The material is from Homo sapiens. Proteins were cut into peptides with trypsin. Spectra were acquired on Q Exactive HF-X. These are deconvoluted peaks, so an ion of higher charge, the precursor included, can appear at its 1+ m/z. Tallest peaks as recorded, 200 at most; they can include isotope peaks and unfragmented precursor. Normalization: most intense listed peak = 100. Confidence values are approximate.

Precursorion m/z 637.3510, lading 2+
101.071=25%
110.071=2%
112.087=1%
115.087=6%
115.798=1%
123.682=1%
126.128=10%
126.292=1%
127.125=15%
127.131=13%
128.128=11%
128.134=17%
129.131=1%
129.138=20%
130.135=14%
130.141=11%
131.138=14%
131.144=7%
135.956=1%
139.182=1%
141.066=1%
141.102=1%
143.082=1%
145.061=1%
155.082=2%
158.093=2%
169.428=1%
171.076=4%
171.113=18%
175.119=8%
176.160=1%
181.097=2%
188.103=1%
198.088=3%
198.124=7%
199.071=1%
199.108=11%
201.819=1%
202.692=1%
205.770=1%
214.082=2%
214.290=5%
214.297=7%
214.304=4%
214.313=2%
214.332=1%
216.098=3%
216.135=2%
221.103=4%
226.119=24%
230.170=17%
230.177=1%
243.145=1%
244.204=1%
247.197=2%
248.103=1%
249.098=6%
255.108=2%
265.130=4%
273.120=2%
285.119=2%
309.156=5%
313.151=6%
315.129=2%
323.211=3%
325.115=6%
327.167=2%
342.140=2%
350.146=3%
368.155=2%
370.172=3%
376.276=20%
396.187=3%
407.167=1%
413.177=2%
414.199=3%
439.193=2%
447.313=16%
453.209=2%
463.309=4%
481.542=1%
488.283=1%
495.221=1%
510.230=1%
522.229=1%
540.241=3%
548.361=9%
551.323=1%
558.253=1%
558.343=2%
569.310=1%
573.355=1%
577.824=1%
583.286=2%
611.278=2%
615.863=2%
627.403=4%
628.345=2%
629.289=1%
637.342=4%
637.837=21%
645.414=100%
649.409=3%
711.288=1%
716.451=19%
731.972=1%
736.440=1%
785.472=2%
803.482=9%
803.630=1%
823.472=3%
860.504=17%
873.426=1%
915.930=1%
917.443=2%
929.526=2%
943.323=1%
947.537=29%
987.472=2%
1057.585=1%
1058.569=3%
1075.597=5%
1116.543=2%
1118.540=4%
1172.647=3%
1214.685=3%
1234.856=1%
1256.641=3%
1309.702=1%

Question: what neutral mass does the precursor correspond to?
Subtract 1.00728 from the m/z and multiply the result by 2: 1272.687 Da.

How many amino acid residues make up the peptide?
It contains 11 residues.

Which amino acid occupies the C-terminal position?
K = lysine.

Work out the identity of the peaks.
101.071: imm. Q, 126.128: reporter, 127.125: reporter, 127.131: reporter, 128.128: reporter, 128.134: reporter, 129.131: reporter, 129.138: reporter, 130.135: reporter, 130.141: reporter, 131.138: reporter, 131.144: reporter, 145.061: internal SG, 171.113: a(2), 181.097: b(2)-18, 188.103: internal QS-28, 198.088: internal QS-18, 198.124: internal PQ-28, 199.108: b(2), 216.098: internal QS, 226.119: internal PQ, 230.170: tag ion, 255.108: internal QSG-18, 273.120: internal QSG, 309.156: b(3)-18, 313.151: internal PQS, 327.167: b(3), 370.172: internal PQSG, 376.276: y(1), 396.187: b(4)-18, 414.199: b(4), 447.313: y(2), 453.209: b(5)-18, 540.241: b(6)-18, 548.361: y(3), 558.253: b(6), 577.824: y(10)-18^2+, 611.278: b(7)-18, 627.403: y(4)-18, 628.345: precursor-18^2+, 629.289: b(7), 645.414: y(4), 716.451: y(5), 785.472: y(6)-18, 803.482: y(6), 860.504: y(7), 929.526: y(8)-18, 947.537: y(8), 1057.585: y(9)-18, 1058.569: y(9)-17, 1075.597: y(9), 1172.647: y(10)

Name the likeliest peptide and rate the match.
TPQSGSAPTAK[TMT6plex], high

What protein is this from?
Coiled-coil and C2 domain-containing protein 1A (CC2D1A, Q6P1N0), residues 470 to 480.

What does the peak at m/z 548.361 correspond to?
The peak at m/z 548.361 comes from y(3), that is, the last 3 residues (TAK), charge 1+.